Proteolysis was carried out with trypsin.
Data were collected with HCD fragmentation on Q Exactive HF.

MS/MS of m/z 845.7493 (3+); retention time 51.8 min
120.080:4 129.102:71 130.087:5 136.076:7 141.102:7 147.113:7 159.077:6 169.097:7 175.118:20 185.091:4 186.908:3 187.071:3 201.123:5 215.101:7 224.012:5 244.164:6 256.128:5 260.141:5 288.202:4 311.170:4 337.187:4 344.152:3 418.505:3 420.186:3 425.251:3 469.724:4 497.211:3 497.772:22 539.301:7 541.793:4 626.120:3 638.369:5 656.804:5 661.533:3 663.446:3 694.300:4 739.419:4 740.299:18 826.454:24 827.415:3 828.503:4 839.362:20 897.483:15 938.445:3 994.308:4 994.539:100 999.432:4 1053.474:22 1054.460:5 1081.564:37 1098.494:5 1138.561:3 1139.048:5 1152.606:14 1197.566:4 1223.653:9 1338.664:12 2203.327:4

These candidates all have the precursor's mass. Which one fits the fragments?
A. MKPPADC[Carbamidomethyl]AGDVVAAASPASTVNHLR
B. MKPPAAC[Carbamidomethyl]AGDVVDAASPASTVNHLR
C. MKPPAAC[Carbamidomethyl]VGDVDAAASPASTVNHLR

Choice B, MKPPAAC[Carbamidomethyl]AGDVVDAASPASTVNHLR.

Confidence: 0.98
Annotated peaks:
994.539: y9
1081.564: y10
826.454: y7
497.772: y9 2+
175.118: y1
897.483: y8
1152.606: y11
1338.664: y13
1223.653: y12
215.101: int DV
539.301: y4
141.102: int PA-CO
169.097: int PA
159.077: int AS
656.804: b13 2+
638.369: y5
1098.494: b11
201.123: int TV
260.141: b2
256.128: int ASP
999.432: b10
739.419: y6
1197.566: b12
288.202: y2
337.187: int PPAA
185.091: int SP
311.170: y5-NH3 2+
187.071: int DA
1138.561: y23 2+